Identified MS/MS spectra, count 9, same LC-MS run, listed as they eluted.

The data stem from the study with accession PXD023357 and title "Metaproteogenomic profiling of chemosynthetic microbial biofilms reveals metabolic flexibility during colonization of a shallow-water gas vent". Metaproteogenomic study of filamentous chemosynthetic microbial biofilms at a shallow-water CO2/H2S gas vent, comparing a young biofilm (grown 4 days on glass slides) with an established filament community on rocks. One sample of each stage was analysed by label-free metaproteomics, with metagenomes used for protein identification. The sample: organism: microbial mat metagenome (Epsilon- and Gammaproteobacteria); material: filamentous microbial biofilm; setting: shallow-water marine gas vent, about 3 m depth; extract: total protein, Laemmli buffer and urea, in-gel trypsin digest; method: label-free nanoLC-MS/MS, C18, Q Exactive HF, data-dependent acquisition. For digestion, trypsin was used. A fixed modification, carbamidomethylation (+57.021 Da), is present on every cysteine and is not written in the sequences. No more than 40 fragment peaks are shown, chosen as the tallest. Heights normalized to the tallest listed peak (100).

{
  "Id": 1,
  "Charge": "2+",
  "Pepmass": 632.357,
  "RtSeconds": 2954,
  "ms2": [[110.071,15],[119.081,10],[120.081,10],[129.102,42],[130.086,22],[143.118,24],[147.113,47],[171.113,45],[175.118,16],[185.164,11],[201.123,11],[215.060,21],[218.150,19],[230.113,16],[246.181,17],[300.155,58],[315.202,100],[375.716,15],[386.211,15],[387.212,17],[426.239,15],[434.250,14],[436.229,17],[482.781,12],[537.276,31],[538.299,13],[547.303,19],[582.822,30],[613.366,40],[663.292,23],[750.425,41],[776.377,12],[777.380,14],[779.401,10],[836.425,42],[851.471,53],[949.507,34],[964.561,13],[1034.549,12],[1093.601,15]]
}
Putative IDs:
- VAEITHGQIPAK: secure, 99%
Modifications: none
Monoisotopic mass: 1262.6983 Da
Cleavages seen: 10 of 11
Order taken from the database: G7-Q8
Peak assignments:
147.113  y1
218.150  y2
315.202  y3
613.366  y6
750.425  y7
375.716  y7(2+)
851.471  y8
426.239  y8(2+)
964.561  y9
482.781  y9(2+)
1093.601  y10
547.303  y10(2+)
582.822  y11(2+)
171.113  b2
300.155  b3
836.425  b8
949.507  b9
129.102  y1-H2O
130.086  y1-NH3
201.123  y2-NH3
538.299  y10-H2O(2+)
143.118  a2
436.229  int. HGQI
110.071  Imm-H

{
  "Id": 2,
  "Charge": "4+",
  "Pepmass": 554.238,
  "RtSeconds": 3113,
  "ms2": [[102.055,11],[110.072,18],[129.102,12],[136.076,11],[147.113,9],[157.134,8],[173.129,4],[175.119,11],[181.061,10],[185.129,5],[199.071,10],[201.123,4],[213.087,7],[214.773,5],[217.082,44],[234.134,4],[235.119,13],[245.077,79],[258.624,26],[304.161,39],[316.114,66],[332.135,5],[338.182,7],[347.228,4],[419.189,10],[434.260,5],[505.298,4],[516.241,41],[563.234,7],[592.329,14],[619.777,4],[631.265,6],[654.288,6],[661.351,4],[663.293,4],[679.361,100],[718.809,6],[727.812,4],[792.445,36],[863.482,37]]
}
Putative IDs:
- HPDIEDM(ox)RDISEEDPDER: secure, 99%
Modifications: oxidation on M7
Monoisotopic mass: 2212.9179 Da
Cleavages seen: 10 of 17
Order taken from the database: H1-P2, D3-D9
Peak assignments:
175.119  y1
304.161  y2
419.189  y3
516.241  y4
258.624  y4(2+)
631.265  y5
235.119  b2
563.234  b9(2+)
619.777  b10(2+)
663.293  b11(2+)
727.812  b12(2+)
332.135  b3-H2O
654.288  b11-H2O(2+)
718.809  b12-H2O(2+)
102.055  Imm-E
110.072  Imm-H

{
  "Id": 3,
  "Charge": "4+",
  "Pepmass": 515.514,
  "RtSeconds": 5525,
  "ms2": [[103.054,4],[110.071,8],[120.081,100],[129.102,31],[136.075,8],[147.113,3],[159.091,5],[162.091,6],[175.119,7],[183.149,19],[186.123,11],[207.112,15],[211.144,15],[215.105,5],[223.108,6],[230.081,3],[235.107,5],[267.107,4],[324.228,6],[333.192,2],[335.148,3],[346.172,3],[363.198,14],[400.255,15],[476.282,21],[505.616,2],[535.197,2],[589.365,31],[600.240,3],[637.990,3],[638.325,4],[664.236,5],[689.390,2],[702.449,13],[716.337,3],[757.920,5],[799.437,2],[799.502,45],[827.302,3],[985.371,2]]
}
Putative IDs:
- FSYM(ox)HEYTGKPLLLSTR: secure, 99%
Modifications: oxidation on M4
Monoisotopic mass: 2058.0244 Da
Cleavages seen: 10 of 16
Order taken from the database: Y3-M4, E6-K10, S15-T16
Peak assignments:
175.119  y1
363.198  y3
476.282  y4
589.365  y5
702.449  y6
799.502  y7
400.255  y7(2+)
689.390  y12(2+)
757.920  y13(2+)
505.616  y13(3+)
637.990  y16(3+)
235.107  b2
346.172  y3-NH3
207.112  a2
183.149  int. PL-CO
186.123  int. GK
211.144  int. PL
267.107  int. HE
324.228  int. PLL
535.197  int. SYM(ox)H
110.071  Imm-H
120.081  Imm-F
136.075  Imm-Y
638.325  y16(3+) iso1

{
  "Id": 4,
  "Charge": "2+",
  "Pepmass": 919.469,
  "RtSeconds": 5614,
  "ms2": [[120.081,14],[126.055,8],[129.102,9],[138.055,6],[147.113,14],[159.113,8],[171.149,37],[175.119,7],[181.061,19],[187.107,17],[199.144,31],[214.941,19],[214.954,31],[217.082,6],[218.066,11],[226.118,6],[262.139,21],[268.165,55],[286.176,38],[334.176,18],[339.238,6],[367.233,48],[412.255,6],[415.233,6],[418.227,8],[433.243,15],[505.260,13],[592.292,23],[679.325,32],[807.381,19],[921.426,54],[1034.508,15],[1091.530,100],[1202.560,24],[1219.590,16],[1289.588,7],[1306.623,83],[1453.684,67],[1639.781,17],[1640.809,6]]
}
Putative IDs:
- VVSVFSQGINQSSSGVDK: secure, 99%
Modifications: none
Monoisotopic mass: 1836.9218 Da
Cleavages seen: 15 of 17
Order taken from the database: G15-V16
Peak assignments:
147.113  y1
262.139  y2
418.227  y4
505.260  y5
592.292  y6
679.325  y7
807.381  y8
921.426  y9
1034.508  y10
1091.530  y11
1219.590  y12
1306.623  y13
1453.684  y14
1639.781  y16
199.144  b2
286.176  b3
129.102  y1-H2O
1202.560  y12-NH3
1289.588  y13-NH3
268.165  b3-H2O
367.233  b4-H2O
171.149  a2
159.113  int. VS-CO
187.107  int. VS
334.176  int. SVF
433.243  int. VSVF
120.081  Imm-F

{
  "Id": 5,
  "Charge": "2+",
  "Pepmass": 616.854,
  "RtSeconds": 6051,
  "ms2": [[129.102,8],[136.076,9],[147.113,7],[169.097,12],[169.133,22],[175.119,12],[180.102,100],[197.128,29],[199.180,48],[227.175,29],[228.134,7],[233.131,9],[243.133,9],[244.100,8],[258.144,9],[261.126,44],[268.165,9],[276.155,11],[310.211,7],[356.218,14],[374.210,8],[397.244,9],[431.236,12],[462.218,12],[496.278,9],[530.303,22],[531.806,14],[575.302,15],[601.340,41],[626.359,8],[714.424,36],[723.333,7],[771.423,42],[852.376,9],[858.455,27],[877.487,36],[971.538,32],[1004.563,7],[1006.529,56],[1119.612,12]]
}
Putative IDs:
- ILEYLAVQQR: secure, 99%
Modifications: none
Monoisotopic mass: 1231.6925 Da
Cleavages seen: 8 of 9
Order taken from the database: none
Peak assignments:
175.119  y1
431.236  y3
530.303  y4
601.340  y5
714.424  y6
877.487  y7
1006.529  y8
1119.612  y9
227.175  b2
356.218  b3
199.180  a2
136.076  Imm-Y

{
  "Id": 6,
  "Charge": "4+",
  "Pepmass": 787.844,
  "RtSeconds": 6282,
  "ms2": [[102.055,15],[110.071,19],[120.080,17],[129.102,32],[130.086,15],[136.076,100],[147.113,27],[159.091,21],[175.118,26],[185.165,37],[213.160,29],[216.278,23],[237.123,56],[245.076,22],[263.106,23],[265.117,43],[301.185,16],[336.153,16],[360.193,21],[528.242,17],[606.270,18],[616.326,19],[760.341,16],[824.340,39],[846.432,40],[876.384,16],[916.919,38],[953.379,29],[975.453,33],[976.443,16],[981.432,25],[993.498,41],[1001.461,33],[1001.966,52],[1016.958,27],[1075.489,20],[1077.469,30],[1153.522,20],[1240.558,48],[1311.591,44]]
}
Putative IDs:
- FIEHFSDVKIEDEGADEAYEAM(ox)SNEEK: probable, 90%
Modifications: oxidation on M22
Monoisotopic mass: 3147.3503 Da
Cleavages seen: 9 of 26
Order taken from the database: F1-D7, K9-D16, A21-M22, S23-E26
Peak assignments:
147.113  y1
606.270  y5
824.340  y7
953.379  y8
876.384  b7
975.453  b8
916.919  b16(2+)
981.432  b17(2+)
1016.958  b18(2+)
129.102  y1-H2O
130.086  y1-NH3
760.341  y7-CH4SO
102.055  Imm-E
110.071  Imm-H
120.080  Imm-F
136.076  Imm-Y

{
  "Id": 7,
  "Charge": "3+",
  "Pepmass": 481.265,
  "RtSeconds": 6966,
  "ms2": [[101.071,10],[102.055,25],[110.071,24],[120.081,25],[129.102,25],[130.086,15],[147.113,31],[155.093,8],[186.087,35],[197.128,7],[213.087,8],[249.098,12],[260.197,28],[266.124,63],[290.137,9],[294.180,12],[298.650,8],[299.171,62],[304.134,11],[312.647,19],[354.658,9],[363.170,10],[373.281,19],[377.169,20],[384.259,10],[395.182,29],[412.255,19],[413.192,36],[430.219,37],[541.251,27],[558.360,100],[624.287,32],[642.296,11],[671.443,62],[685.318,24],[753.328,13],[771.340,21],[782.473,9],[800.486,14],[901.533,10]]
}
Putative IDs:
- HQFQTEIGQLLK: secure, 99%
Modifications: none
Monoisotopic mass: 1440.7725 Da
Cleavages seen: 9 of 11
Order taken from the database: H1-Q2, G8-Q9
Peak assignments:
147.113  y1
260.197  y2
373.281  y3
558.360  y5
671.443  y6
800.486  y7
901.533  y8
266.124  b2
413.192  b3
541.251  b4
642.296  b5
771.340  b6
129.102  y1-H2O
130.086  y1-NH3
782.473  y7-H2O
249.098  b2-NH3
395.182  b3-H2O
624.287  b5-H2O
312.647  b5-H2O(2+)
753.328  b6-H2O
377.169  b6-H2O(2+)
186.087  int. GQ
299.171  int. IGQ
412.255  int. IGQL
101.071  Imm-Q
102.055  Imm-E
110.071  Imm-H
120.081  Imm-F

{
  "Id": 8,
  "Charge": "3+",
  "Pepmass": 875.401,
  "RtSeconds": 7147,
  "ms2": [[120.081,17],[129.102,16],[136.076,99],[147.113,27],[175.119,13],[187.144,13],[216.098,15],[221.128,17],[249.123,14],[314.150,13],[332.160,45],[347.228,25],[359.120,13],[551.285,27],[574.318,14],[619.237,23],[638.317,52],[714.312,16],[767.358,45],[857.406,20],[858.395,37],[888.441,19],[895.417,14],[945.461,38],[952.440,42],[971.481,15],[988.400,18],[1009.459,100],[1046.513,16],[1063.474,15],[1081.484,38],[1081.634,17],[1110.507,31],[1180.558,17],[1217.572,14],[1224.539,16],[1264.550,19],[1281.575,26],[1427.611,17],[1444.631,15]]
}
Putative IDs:
- FTTIM(ox)LDNEVYGNTGGQESGM(ox)SIK: secure, 99%
Modifications: oxidation on M5 and oxidation on M21
Monoisotopic mass: 2623.1782 Da
Cleavages seen: 14 of 23
Order taken from the database: F1-T2, T3-N8, G20-M21, S22-I23
Peak assignments:
147.113  y1
347.228  y3
551.285  y5
638.317  y6
767.358  y7
895.417  y8
1009.459  y10
1110.507  y11
1224.539  y12
1281.575  y13
1444.631  y14
249.123  b2
952.440  b8
1081.484  b9
1180.558  b10
129.102  y1-H2O
574.318  y6-CH4SO
888.441  y9-CH4SO
945.461  y10-CH4SO
1046.513  y11-CH4SO
1217.572  y13-CH4SO
1264.550  y13-NH3
1427.611  y14-NH3
714.312  y14-NH3(2+)
332.160  b3-H2O
1063.474  b9-H2O
221.128  a2
216.098  int. NT
359.120  int. DNE
120.081  Imm-F
136.076  Imm-Y

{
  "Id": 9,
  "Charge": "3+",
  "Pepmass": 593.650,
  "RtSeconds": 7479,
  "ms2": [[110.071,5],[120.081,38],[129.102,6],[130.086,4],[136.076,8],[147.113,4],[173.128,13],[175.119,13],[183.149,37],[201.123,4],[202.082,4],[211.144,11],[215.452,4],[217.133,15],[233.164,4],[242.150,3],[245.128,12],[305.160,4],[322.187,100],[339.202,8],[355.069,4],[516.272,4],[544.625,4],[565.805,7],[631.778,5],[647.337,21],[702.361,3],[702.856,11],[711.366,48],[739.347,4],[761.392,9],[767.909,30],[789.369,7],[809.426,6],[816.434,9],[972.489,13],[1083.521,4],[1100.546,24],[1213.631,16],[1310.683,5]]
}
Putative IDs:
- FPIQYVNRPNLDFR: secure, 99%
Modifications: none
Monoisotopic mass: 1777.9264 Da
Cleavages seen: 9 of 13
Order taken from the database: N7-R8, P9-D12
Peak assignments:
175.119  y1
322.187  y2
761.392  y6
516.272  y8(2+)
565.805  y9(2+)
647.337  y10(2+)
711.366  y11(2+)
767.909  y12(2+)
816.434  y13(2+)
544.625  y13(3+)
245.128  b2
305.160  y2-NH3
702.361  y11-H2O(2+)
702.856  y11-NH3(2+)
217.133  a2
183.149  int. PI-CO
211.144  int. PI
242.150  int. IQ
339.202  int. PIQ
120.081  Imm-F
136.076  Imm-Y